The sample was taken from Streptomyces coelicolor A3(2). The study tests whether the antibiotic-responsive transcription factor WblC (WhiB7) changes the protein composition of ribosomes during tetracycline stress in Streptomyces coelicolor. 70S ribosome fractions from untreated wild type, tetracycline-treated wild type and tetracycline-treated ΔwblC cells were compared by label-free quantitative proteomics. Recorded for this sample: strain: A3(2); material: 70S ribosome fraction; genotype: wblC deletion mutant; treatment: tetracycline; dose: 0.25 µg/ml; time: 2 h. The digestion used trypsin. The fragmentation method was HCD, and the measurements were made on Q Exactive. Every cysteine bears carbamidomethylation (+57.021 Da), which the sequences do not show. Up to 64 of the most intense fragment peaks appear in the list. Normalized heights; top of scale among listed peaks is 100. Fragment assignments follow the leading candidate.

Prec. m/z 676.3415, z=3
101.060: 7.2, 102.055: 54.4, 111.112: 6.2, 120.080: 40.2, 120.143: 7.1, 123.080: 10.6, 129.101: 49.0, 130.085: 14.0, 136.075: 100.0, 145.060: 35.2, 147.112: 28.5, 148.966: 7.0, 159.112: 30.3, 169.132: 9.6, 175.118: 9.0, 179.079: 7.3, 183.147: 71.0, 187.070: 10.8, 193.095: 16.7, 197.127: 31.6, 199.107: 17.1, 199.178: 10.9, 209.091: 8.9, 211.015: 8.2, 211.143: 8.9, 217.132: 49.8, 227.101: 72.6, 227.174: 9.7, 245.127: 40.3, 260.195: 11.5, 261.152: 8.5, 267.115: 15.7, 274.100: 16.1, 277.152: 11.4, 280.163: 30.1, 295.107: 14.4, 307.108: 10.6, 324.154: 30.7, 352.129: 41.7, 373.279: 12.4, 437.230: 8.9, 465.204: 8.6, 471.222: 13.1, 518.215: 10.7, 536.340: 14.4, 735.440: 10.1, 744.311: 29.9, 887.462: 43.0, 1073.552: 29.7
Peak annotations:
* 147.112 = y1+
* 260.195 = y2+
* 373.279 = y3+
* 536.340 = y4+
* 887.462 = y7+
* 1073.552 = y9+
* 145.060 = b2+
* 274.100 = b3+
* 518.215 = b5+
* 744.311 = b7+
* 129.101 = y1-H2O+
* 130.085 = y1-NH3+
* 324.154 = internal PEP
* 352.129 = internal GYM
* 471.222 = internal EPFP
* 102.055 = immonium E
* 120.080 = immonium F
* 136.075 = immonium Y
Interpretation: SGEPFPEPISVGYMYILK (firm, 99%)
Theoretical neutral mass: 2026.0122 Da | Precursor error: -4.7 ppm | Bond coverage: 10 of 17 | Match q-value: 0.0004 | Residues the ladder does not order: S1-G2, P4-F5, P6-E7, P8-I9, S10-V11, G12-M14